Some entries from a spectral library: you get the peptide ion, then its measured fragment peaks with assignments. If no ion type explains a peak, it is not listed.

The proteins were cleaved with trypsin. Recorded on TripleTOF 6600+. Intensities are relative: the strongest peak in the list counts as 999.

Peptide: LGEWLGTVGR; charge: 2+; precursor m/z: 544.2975
143.116 85 a2
159.092 57 W immonium
171.111 28 b2
272.165 57 a3
300.153 255 b3
331.208 113 y3
373.148 72 GEW internal
432.256 255 y4
486.236 424 b4
489.282 999 y5
599.314 198 b5
602.362 678 y6
788.434 339 y7
974.516 228 y9
Estimated confidence: very high, 99%

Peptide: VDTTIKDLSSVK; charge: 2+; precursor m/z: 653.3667
129.101 33 y1-H2O
187.107 11 a2
399.180 11 b4-H2O
420.246 11 y4
512.272 17 b5-H2O
530.274 17 b5
533.328 17 y5
546.320 83 y10^2+
603.841 22 y11^2+
644.361 39 p-H2O^2+
648.352 28 y6
759.413 17 y7-NH3
776.445 33 y7
889.529 33 y8
1159.628 11 b11
1206.656 11 y11
1305.723 999 p
Estimated confidence: very high, 99%